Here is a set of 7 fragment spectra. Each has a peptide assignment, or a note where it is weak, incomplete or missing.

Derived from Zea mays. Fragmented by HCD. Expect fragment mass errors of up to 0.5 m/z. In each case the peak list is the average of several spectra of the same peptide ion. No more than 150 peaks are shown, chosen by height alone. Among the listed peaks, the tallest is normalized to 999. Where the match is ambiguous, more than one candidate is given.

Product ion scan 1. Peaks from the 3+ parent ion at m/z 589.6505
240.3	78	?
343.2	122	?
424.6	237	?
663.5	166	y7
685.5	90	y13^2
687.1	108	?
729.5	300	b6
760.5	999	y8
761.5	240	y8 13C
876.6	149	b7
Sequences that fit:
#1 RQLPPHFMPTTSVAGK	strong
Intensity explained: 78%

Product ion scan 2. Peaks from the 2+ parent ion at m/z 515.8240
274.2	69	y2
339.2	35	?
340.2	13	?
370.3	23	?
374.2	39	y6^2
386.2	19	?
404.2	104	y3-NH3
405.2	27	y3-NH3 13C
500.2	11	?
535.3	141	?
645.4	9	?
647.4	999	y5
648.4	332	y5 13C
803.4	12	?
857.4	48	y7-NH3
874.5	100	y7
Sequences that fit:
#1 VGQVIIFVR	very strong
Intensity explained: 87%

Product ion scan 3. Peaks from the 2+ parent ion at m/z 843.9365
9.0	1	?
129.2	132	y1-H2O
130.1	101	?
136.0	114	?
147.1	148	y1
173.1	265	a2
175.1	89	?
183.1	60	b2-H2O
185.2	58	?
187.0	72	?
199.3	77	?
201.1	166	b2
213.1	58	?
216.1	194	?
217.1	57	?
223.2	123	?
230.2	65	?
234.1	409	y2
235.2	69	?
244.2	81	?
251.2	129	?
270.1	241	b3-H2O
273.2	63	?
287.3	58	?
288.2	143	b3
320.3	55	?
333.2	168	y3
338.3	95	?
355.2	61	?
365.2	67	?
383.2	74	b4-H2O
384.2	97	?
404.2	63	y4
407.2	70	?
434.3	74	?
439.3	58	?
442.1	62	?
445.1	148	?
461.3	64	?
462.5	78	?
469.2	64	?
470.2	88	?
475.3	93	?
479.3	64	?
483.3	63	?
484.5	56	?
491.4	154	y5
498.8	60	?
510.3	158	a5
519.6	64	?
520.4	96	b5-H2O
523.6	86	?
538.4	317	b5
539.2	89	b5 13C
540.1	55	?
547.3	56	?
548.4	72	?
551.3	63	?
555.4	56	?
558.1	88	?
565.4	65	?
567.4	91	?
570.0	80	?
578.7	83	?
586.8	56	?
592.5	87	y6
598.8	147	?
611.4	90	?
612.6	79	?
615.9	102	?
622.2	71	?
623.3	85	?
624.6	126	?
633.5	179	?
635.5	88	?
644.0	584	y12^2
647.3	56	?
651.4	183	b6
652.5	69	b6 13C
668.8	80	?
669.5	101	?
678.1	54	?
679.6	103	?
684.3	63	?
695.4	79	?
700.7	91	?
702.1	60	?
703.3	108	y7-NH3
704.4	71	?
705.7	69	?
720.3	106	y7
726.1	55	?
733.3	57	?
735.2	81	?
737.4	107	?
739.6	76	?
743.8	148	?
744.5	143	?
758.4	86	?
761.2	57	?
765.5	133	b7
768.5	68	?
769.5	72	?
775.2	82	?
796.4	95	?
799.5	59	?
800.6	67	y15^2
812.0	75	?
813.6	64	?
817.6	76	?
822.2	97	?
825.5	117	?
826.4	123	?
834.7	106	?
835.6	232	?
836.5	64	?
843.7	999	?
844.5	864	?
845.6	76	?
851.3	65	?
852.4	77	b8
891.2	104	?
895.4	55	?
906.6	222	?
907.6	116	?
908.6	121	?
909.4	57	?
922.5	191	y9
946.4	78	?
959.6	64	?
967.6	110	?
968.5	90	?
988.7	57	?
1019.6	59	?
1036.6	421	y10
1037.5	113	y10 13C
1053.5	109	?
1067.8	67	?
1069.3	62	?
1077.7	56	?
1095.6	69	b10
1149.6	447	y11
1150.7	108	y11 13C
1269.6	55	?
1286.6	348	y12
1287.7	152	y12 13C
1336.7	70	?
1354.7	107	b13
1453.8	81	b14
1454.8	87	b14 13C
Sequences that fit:
#1 SISIHLNSDQTSAVSK	very strong
Intensity explained: 36%

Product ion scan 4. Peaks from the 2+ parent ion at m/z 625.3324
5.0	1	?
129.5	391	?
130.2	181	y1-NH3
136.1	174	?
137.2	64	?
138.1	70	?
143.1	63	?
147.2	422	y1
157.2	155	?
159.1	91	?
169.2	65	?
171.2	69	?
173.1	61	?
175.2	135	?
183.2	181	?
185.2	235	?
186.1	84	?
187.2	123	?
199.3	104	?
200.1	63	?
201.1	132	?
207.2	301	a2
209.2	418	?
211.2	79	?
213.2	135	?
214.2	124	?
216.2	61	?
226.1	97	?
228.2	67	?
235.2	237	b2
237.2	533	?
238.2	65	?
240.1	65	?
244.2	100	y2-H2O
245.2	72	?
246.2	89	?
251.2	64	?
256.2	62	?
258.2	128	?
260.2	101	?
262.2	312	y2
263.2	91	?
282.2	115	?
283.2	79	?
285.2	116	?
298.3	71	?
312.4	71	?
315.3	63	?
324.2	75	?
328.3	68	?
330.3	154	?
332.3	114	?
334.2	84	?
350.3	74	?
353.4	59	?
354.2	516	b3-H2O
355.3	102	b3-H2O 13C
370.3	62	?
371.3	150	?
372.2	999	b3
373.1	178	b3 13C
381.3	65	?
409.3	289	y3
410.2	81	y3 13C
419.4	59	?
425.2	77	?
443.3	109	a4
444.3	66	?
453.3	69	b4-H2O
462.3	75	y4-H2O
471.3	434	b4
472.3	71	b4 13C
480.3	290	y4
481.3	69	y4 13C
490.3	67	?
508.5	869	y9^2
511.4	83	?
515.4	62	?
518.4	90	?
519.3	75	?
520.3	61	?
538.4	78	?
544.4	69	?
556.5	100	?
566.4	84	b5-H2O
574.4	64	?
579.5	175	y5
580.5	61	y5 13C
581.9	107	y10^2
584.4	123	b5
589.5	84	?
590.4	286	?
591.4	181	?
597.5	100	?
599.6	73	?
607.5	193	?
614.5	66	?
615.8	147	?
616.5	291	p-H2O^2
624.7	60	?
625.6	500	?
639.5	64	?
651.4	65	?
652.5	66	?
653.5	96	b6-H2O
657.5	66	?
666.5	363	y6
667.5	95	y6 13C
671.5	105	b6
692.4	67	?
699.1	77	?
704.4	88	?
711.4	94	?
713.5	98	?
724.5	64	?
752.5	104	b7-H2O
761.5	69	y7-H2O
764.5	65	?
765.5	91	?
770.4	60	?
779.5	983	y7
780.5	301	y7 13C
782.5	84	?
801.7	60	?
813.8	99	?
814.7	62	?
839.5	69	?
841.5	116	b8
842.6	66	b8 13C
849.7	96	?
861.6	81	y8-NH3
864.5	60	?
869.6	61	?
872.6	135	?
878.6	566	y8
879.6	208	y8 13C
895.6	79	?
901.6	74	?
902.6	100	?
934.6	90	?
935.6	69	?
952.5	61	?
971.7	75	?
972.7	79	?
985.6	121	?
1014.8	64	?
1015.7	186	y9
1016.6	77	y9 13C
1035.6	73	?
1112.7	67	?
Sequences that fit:
#1 SFHVISVAFDK	very strong
Intensity explained: 47%

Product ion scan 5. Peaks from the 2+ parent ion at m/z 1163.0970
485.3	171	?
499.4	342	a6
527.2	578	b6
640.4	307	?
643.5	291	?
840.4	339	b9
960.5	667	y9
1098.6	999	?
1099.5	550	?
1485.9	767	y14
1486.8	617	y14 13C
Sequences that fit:
#1 SPSAALAELNGLLQC[Carbamidomethyl]ASPVEAAR	weak

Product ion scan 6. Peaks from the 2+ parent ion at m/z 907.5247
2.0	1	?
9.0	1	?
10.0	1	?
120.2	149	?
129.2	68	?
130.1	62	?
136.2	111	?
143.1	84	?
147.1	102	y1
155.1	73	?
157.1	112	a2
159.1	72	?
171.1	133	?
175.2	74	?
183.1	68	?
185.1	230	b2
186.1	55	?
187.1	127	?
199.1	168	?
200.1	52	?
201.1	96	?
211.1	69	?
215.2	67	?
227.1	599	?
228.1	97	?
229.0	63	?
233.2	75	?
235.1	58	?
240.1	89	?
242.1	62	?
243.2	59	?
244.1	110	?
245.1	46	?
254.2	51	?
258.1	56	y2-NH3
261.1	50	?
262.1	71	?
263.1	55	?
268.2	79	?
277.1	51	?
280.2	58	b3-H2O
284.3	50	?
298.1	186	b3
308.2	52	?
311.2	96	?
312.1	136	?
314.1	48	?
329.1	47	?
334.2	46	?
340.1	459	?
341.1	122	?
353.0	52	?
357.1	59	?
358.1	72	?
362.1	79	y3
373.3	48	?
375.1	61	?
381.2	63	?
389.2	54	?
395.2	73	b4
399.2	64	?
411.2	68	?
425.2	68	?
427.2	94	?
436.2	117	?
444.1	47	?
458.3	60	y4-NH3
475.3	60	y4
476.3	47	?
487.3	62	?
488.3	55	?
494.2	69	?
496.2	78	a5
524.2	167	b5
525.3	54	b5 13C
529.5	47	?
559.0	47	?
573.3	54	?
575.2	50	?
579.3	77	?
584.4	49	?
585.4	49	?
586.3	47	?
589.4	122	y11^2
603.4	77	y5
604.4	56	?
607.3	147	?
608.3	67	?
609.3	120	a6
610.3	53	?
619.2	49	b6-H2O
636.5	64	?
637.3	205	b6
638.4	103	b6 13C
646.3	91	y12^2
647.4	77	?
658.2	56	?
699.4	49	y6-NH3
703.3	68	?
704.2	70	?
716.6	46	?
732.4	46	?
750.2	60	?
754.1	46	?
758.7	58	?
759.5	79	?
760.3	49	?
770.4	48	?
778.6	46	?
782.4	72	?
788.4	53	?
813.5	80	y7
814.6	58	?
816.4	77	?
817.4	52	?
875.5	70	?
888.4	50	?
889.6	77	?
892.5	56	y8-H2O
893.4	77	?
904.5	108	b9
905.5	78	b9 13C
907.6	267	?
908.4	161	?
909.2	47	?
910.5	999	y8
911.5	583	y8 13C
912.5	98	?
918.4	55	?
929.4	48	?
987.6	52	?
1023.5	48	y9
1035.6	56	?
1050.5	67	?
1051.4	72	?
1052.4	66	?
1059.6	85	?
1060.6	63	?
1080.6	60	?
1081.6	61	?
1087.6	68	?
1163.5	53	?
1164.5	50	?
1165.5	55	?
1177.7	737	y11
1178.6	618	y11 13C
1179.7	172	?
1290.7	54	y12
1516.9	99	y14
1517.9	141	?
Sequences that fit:
#1 SPIPEIPGIPPLQISQK	very strong
Intensity explained: 38%

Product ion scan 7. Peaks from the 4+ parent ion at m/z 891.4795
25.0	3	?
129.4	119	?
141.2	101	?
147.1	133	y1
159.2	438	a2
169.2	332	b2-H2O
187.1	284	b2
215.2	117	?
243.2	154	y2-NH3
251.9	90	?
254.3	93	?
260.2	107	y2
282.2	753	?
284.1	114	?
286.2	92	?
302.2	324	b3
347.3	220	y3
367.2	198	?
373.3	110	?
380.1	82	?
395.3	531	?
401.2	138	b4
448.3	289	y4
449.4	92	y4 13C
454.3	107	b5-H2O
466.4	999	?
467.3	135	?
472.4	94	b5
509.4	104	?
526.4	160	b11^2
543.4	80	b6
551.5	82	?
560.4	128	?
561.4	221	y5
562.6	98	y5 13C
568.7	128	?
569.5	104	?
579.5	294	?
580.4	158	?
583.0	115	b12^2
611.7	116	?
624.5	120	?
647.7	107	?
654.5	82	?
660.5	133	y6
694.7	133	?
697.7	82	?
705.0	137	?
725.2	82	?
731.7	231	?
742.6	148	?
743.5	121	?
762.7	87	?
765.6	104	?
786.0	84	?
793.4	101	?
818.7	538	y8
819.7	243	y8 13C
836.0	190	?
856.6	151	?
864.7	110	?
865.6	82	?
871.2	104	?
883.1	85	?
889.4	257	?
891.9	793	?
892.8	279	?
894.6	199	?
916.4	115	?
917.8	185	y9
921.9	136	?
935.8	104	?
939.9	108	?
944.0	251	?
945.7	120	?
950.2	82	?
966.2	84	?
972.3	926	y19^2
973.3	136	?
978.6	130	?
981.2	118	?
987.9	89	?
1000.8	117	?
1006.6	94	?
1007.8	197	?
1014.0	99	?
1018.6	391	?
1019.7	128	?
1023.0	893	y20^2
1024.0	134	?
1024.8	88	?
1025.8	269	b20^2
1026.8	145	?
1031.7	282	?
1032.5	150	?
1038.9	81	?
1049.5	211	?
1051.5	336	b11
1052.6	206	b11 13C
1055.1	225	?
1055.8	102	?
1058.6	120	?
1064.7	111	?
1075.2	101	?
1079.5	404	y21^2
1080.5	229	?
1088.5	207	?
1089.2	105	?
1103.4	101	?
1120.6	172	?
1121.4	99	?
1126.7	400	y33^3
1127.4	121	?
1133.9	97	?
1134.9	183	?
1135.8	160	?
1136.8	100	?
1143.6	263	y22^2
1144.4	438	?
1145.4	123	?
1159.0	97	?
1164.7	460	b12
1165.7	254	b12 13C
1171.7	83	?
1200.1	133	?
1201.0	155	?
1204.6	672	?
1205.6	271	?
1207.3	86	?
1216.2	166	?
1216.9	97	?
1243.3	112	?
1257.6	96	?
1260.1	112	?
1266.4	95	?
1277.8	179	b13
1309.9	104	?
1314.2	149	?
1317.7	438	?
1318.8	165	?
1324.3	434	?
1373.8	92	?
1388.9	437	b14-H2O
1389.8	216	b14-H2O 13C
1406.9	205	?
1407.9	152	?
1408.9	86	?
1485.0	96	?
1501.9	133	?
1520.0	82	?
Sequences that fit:
#1 SVDVAAAADHNIIELTGTDRPGLLSEVSAVLTSLK	very strong
Intensity explained: 34%